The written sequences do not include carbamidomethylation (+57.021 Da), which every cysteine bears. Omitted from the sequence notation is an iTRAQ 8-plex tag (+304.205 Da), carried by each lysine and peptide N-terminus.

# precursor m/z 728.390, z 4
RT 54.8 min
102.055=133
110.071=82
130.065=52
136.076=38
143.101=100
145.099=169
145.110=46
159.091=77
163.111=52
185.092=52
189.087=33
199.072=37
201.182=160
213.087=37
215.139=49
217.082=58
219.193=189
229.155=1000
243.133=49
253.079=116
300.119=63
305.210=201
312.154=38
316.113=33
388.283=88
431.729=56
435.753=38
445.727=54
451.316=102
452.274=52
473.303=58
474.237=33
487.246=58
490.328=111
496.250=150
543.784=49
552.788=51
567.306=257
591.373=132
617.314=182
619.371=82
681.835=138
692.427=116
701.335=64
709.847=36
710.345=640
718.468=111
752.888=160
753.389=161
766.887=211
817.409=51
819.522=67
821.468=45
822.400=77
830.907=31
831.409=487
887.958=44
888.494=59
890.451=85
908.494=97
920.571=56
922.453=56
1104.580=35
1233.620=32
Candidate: FDWHTLEEGLEISETTGKPL (prob. 0.99)
Formula: C118[13C]14H204N30[15N]2O41
Calculated mass: 2909.5272 Da
Share of listed intensity explained: 70%
Backbone bonds with an ion: 14 of 19
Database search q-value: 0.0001
Protein match: Thioredoxin domain-containing protein 12 (C7M84_016523, A0A423SMS1)
Measured neutral mass: 2909.531 Da
Termini: one end was not made by the enzyme
Residues the ladder does not order: F1-D2, S13-E14, T16-K18, P19-L20
Assigned peaks: 229.16 is y2 +PL; 819.52 is y5 +TGK; 920.57 is y6 +T; 567.31 is b2 +FD; 753.39 is b3 +W; 890.45 is b4 +H; 445.73 is b4^2+; 496.25 is b5^2+ +T; 1104.58 is b6 +L; 552.79 is b6^2+; 1233.62 is b7 +E; 617.31 is b7^2+; 681.84 is b8^2+ +E; 710.35 is b9^2+ +G; 766.89 is b10^2+ +L; 831.41 is b11^2+ +E; 887.96 is b12^2+ +I; 487.25 is b5-18^2+; 543.78 is b6-18^2+; 701.34 is b9-18^2+; 822.40 is b11-18^2+; 922.45 is b13-18^2+; 189.09 is internal SE-28; 199.07 is internal SE-18; 215.14 is internal TL; 217.08 is internal SE; 243.13 is internal LE; 316.11 is internal EEG; 490.33 is internal GK; 591.37 is internal TGK; 692.43 is internal TTGK; 102.06 is immonium E; 110.07 is immonium H; 159.09 is immonium W; 305.21 is tag ion

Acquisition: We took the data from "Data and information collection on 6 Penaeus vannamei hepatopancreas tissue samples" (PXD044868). In terms of species, the sample is from Penaeus vannamei. Cleaved with trypsin. Instrument | Q Exactive HF.